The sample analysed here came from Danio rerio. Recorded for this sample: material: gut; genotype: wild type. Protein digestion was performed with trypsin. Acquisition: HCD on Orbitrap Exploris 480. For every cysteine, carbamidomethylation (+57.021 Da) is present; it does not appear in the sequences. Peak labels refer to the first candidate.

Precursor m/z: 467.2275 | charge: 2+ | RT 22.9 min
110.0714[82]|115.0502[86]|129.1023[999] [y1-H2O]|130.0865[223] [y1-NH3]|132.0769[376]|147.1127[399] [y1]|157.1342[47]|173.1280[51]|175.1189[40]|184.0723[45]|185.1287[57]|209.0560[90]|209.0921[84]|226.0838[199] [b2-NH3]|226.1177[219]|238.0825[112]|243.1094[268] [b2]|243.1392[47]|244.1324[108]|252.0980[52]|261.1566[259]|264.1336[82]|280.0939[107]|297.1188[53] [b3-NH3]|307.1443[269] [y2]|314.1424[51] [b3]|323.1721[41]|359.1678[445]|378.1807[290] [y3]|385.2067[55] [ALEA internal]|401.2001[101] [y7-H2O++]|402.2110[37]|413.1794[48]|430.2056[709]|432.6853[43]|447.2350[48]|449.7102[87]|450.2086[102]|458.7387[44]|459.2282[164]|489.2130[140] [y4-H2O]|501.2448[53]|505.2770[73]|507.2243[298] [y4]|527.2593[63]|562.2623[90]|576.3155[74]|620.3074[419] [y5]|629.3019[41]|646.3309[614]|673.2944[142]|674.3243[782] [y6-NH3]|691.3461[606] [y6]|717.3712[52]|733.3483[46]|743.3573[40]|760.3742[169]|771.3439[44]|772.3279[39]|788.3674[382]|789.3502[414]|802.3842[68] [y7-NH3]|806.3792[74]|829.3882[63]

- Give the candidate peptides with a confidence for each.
  1. NQALEACK (prob. 0.99)